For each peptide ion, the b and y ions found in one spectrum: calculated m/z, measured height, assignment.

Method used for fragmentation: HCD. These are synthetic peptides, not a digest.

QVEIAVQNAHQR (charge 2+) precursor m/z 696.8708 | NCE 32
mass=175.119;height=900 [y1+]
mass=228.134;height=2700 [b2+]
mass=303.178;height=1500 [y2+]
mass=357.177;height=3701 [b3+]
mass=377.191;height=200 [y6++]
mass=426.725;height=700 [y7++]
mass=440.236;height=1801 [y3+]
mass=462.244;height=1200 [y8++]
mass=470.261;height=800 [b4+]
mass=511.274;height=1200 [y4+]
mass=518.786;height=800 [y9++]
mass=541.298;height=800 [b5+]
mass=583.307;height=800 [y10++]
mass=625.316;height=3000 [y5+]
mass=632.841;height=400 [y11++]
mass=640.366;height=300 [b6+]
mass=753.375;height=6401 [y6+]
mass=852.443;height=6299 [y7+]
mass=923.481;height=10000 [y8+]
mass=1036.565;height=3701 [y9+]
mass=1090.564;height=200 [b10+]
mass=1165.607;height=6001 [y10+]
mass=1264.676;height=200 [y11+]

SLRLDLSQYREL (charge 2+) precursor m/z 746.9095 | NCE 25
mass=201.123;height=1233 [b2+]
mass=261.145;height=1096 [y2+]
mass=357.224;height=1370 [b3+]
mass=417.246;height=1096 [y3+]
mass=580.309;height=822 [y4+]
mass=585.336;height=10000 [b5+]
mass=616.841;height=4932 [b10++]
mass=681.362;height=3425 [b11++]
mass=698.420;height=1370 [b6+]
mass=795.400;height=1370 [y6+]
mass=908.484;height=9316 [y7+]
mass=913.510;height=1370 [b8+]
mass=1023.511;height=1096 [y8+]
mass=1076.573;height=1370 [b9+]
mass=1136.595;height=2192 [y9+]

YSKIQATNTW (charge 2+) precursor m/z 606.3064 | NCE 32
mass=205.097;height=10000 [y1+]
mass=251.103;height=1600 [b2+]
mass=306.145;height=7798 [y2+]
mass=379.198;height=2300 [b3+]
mass=492.282;height=4700 [b4+]
mass=620.340;height=3000 [b5+]
mass=691.377;height=2600 [b6+]
mass=792.425;height=1600 [b7+]
mass=906.468;height=3201 [b8+]
mass=961.510;height=1000 [y8+]
mass=1007.516;height=1500 [b9+]
mass=1048.542;height=1000 [y9+]

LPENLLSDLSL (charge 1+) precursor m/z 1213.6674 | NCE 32
mass=211.144;height=1000 [b2+]
mass=340.187;height=900 [b3+]
mass=454.230;height=10000 [b4+]
mass=567.314;height=9600 [b5+]
mass=647.361;height=200 [y6+]
mass=680.398;height=3101 [b6+]
mass=767.430;height=700 [b7+]
mass=882.457;height=5601 [b8+]
mass=995.541;height=1200 [b9+]
mass=1082.573;height=600 [b10+]
mass=1100.583;height=500 [y10+]

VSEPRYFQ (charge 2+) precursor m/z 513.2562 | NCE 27
mass=147.076;height=1600 [y1+]
mass=187.108;height=1700 [b2+]
mass=294.145;height=300 [y2+]
mass=316.150;height=200 [b3+]
mass=355.685;height=600 [y5++]
mass=420.206;height=200 [y6++]
mass=613.309;height=200 [y4+]
mass=710.362;height=10000 [y5+]
mass=732.367;height=100 [b6+]
mass=839.405;height=3401 [y6+]
mass=879.436;height=1100 [b7+]
mass=926.437;height=7002 [y7+]

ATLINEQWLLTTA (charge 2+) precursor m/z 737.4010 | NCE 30
mass=173.092;height=2100 [b2+]
mass=191.103;height=10000 [y2+]
mass=286.176;height=2200 [b3+]
mass=292.150;height=3101 [y3+]
mass=399.260;height=1300 [b4+]
mass=642.346;height=800 [b6+]
mass=770.404;height=1400 [b7+]
mass=956.484;height=3401 [b8+]
mass=1069.568;height=2300 [b9+]

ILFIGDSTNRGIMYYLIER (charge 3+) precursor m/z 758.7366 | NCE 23
mass=175.119;height=303 [y1+]
mass=227.175;height=3940 [b2+]
mass=374.244;height=2424 [b3+]
mass=487.328;height=606 [b4+]
mass=644.356;height=606 [b12++]
mass=693.393;height=606 [y5+]
mass=709.877;height=606 [b13++]
mass=808.417;height=606 [y13++]
mass=856.456;height=606 [y6+]
mass=865.930;height=909 [y14++]
mass=894.441;height=8486 [y15++]
mass=950.983;height=4243 [y16++]
mass=987.497;height=909 [y7+]
mass=1024.517;height=10000 [y17++]
mass=1081.059;height=606 [y18++]

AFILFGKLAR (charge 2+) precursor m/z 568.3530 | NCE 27
mass=175.119;height=700 [y1+]
mass=219.113;height=6201 [b2+]
mass=246.156;height=600 [y2+]
mass=332.197;height=6401 [b3+]
mass=346.216;height=1000 [y6++]
mass=359.240;height=700 [y3+]
mass=402.758;height=3601 [y7++]
mass=445.281;height=1801 [b4+]
mass=459.300;height=6001 [y8++]
mass=487.335;height=700 [y4+]
mass=532.834;height=1600 [y9++]
mass=544.357;height=5698 [y5+]
mass=592.349;height=500 [b5+]
mass=691.425;height=10000 [y6+]
mass=804.509;height=7598 [y7+]
mass=890.550;height=300 [b8+]
mass=917.593;height=3000 [y8+]
mass=961.587;height=300 [b9+]

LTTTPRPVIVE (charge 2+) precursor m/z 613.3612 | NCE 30
mass=148.060;height=6201 [y1+]
mass=215.139;height=3999 [b2+]
mass=247.129;height=7798 [y2+]
mass=316.187;height=100 [b3+]
mass=360.213;height=200 [y3+]
mass=405.248;height=200 [y7++]
mass=417.234;height=200 [b4+]
mass=433.758;height=800 [b8++]
mass=459.281;height=100 [y4+]
mass=490.300;height=700 [b9++]
mass=539.835;height=200 [b10++]
mass=556.334;height=200 [y5+]
mass=670.388;height=500 [b6+]
mass=712.435;height=100 [y6+]
mass=809.488;height=7402 [y7+]
mass=866.509;height=3501 [b8+]
mass=910.536;height=2100 [y8+]
mass=979.594;height=10000 [b9+]
mass=1011.583;height=6699 [y9+]
mass=1078.662;height=2300 [b10+]
mass=1112.631;height=1300 [y10+]

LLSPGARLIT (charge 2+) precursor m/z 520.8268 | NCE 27
mass=120.066;height=600 [y1+]
mass=227.175;height=5098 [b2+]
mass=233.150;height=100 [y2+]
mass=314.207;height=2500 [b3+]
mass=348.214;height=1000 [b7++]
mass=364.227;height=6802 [y7++]
mass=404.756;height=200 [b8++]
mass=407.743;height=5601 [y8++]
mass=461.298;height=200 [b9++]
mass=502.335;height=100 [y4+]
mass=573.372;height=300 [y5+]
mass=630.393;height=1600 [y6+]
mass=695.420;height=900 [b7+]
mass=727.446;height=8101 [y7+]
mass=808.504;height=400 [b8+]
mass=814.478;height=10000 [y8+]
mass=921.588;height=300 [b9+]
mass=927.562;height=600 [y9+]

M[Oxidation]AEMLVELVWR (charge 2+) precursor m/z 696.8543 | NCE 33
mass=175.119;height=2200 [y1+]
mass=219.080;height=9399 [b2+]
mass=348.122;height=8701 [b3+]
mass=361.198;height=2800 [y2+]
mass=460.267;height=1899 [y3+]
mass=479.163;height=2200 [b4+]
mass=573.351;height=3201 [y4+]
mass=592.247;height=900 [b5+]
mass=691.315;height=500 [b6+]
mass=702.393;height=6499 [y5+]
mass=801.462;height=10000 [y6+]
mass=914.546;height=7998 [y7+]
mass=1045.586;height=8599 [y8+]
mass=1174.629;height=5698 [y9+]
mass=1245.666;height=1500 [y10+]

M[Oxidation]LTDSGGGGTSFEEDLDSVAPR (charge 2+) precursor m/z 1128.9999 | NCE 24
mass=175.119;height=300 [y1+]
mass=261.127;height=3401 [b2+]
mass=272.172;height=8398 [y2+]
mass=343.209;height=10000 [y3+]
mass=362.174;height=1500 [b3+]
mass=442.277;height=900 [y4+]
mass=477.201;height=1801 [b4+]
mass=529.309;height=3999 [y5+]
mass=564.233;height=1000 [b5+]
mass=621.255;height=300 [b6+]
mass=644.336;height=2600 [y6+]
mass=678.276;height=1100 [b7+]
mass=735.298;height=1000 [b8+]
mass=757.420;height=1899 [y7+]
mass=792.319;height=500 [b9+]
mass=872.447;height=1899 [y8+]
mass=890.903;height=400 [y18++]
mass=893.367;height=1000 [b10+]
mass=948.416;height=500 [y19++]
mass=980.399;height=800 [b11+]
mass=998.940;height=3301 [y20++]
mass=1001.490;height=2500 [y9+]
mass=1127.467;height=800 [b12+]
mass=1130.532;height=3999 [y10+]
mass=1256.510;height=1000 [b13+]
mass=1277.601;height=2600 [y11+]
mass=1364.633;height=4700 [y12+]
mass=1465.681;height=2200 [y13+]
mass=1522.702;height=2100 [y14+]
mass=1579.724;height=2000 [y15+]
mass=1613.664;height=300 [b16+]
mass=1636.745;height=2800 [y16+]
mass=1693.766;height=3899 [y17+]
mass=1728.691;height=1000 [b17+]
mass=1780.798;height=1700 [y18+]
mass=1914.791;height=1200 [b19+]

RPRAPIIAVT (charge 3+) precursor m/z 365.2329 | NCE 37
mass=120.066;height=9800 [y1+]
mass=205.635;height=500 [b3++]
mass=219.134;height=300 [y2+]
mass=241.153;height=800 [b4++]
mass=254.161;height=600 [b2+]
mass=289.680;height=1600 [b5++]
mass=346.222;height=9302 [b6++]
mass=402.764;height=10000 [b7++]
mass=410.262;height=300 [b3+]
mass=438.282;height=4600 [b8++]
mass=481.299;height=100 [b4+]
mass=578.352;height=400 [b5+]
mass=691.436;height=3701 [b6+]
mass=804.520;height=1600 [b7+]
mass=875.557;height=1000 [b8+]

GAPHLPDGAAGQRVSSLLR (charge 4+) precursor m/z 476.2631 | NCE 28
mass=129.066;height=1600 [b2+]
mass=175.119;height=500 [y1+]
mass=288.203;height=300 [y2+]
mass=362.884;height=400 [y10+++]
mass=363.178;height=400 [b4+]
mass=386.563;height=300 [y11+++]
mass=408.704;height=400 [b9++]
mass=472.244;height=400 [b15+++]
mass=476.262;height=10000 [b5+]
mass=479.793;height=1000 [y8++]
mass=488.319;height=200 [y4+]
mass=508.304;height=7598 [y9++]
mass=543.823;height=9502 [y10++]
mass=559.645;height=1100 [y16+++]
mass=575.351;height=400 [y5+]
mass=579.341;height=1600 [y11++]
mass=591.995;height=6099 [y17+++]
mass=607.852;height=4399 [y12++]
mass=665.365;height=2900 [y13++]
mass=688.341;height=600 [b7+]
mass=713.892;height=7598 [y14++]
mass=745.363;height=1200 [b8+]
mass=751.379;height=200 [b16++]
mass=770.434;height=1801 [y15++]
mass=816.400;height=500 [b9+]
mass=838.963;height=300 [y16++]